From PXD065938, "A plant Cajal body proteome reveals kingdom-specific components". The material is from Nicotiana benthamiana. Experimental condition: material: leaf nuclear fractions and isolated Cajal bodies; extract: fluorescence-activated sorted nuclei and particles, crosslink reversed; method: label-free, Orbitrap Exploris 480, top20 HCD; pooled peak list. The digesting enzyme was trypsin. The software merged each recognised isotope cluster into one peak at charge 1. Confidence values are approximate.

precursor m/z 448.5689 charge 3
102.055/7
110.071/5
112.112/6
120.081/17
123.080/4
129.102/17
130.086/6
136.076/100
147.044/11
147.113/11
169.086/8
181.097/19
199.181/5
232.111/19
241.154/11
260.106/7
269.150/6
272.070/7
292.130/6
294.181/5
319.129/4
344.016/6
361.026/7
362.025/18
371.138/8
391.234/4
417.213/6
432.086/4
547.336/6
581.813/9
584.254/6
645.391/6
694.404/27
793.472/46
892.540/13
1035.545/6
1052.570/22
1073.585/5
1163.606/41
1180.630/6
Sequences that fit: {"YQC[Carbamidomethyl]VVFRPFK": "99%"}
Calculated monoisotopic mass: 1342.6856 Da
Precursor mass error: -0.6 ppm
Matched intensity: 68%
Cleavages seen: 9 of 9
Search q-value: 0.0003
Neutral mass: 1342.685 Da
Order not shown by the fragments: none
Assignments: 120.081 is immonium F | 129.102 is y1-H2O | 130.086 is y1-NH3 | 136.076 is immonium Y | 147.113 is y1 | 232.111 is internal C[Carbamidomethyl]V-CO | 260.106 is internal C[Carbamidomethyl]V | 292.130 is b2 | 294.181 is y2 | 391.234 is y3 | 547.336 is y4 | 694.404 is y5 | 793.472 is y6 | 892.540 is y7 | 1035.545 is y8-NH3 | 1052.570 is y8 | 1163.606 is y9-NH3 | 1180.630 is y9